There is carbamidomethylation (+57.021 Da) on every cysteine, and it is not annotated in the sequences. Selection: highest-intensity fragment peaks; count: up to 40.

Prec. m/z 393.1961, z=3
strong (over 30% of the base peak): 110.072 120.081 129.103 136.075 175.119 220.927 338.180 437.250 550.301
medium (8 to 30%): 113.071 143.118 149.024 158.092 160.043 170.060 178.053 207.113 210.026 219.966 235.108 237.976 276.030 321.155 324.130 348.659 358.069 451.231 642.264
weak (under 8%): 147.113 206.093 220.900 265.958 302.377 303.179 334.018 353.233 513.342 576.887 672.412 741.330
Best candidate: ADHFGNVVYR - almost certain
Mods: none; Formula: C53H76N16O15; Share of listed intensity explained: 53%; Cleavages seen: 5 of 9; Precursor neutral mass: 1176.566 Da; Order not fixed by the main ion series: A1-H3, F4-N6
Identified fragments: 110.072 -> immonium H | 120.081 -> immonium F | 136.075 -> immonium Y | 158.092 -> y1-NH3 | 175.119 -> y1 | 321.155 -> y2-NH3 | 324.130 -> b3 | 338.180 -> y2 | 437.250 -> y3 | 642.264 -> b6 | 741.330 -> b7

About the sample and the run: Proteolysis was carried out with trypsin. Measured on Orbitrap Fusion. The software merged each recognised isotope cluster into one peak at charge 1.